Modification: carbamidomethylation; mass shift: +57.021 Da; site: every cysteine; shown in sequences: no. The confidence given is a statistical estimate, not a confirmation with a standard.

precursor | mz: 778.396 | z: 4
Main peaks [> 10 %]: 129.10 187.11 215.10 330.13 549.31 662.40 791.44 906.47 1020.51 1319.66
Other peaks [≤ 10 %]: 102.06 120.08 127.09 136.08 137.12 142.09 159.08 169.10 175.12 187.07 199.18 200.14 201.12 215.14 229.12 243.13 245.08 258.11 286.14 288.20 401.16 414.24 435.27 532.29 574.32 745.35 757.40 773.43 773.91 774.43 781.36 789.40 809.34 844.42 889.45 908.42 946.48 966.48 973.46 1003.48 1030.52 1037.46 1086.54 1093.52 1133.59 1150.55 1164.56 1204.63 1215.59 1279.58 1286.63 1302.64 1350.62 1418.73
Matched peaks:
102.06: immonium E
120.08: immonium F
136.08: immonium Y
159.08: internal SA
175.12: y1
187.07: internal DA
187.11: a2
200.14: internal AK
201.12: internal VE-28
215.10: b2
215.14: internal EL-28
229.12: internal VE
243.13: internal EL
245.08: internal DE
286.14: internal VDA
288.20: y2
330.13: b3
414.24: internal AKVD
435.27: y3
532.29: y4-18
1215.59: b22-18^2+
Possible identities:
#1 DVDSAYMNKVELQAKVDALIDEIDFLR | about even

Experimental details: The sample material stems from Homo sapiens. Experimental condition: material: breast tumour tissue (FFPE) spiked with super-SILAC mix. Peptides were generated by digestion with trypsin. Fragmentation | HCD.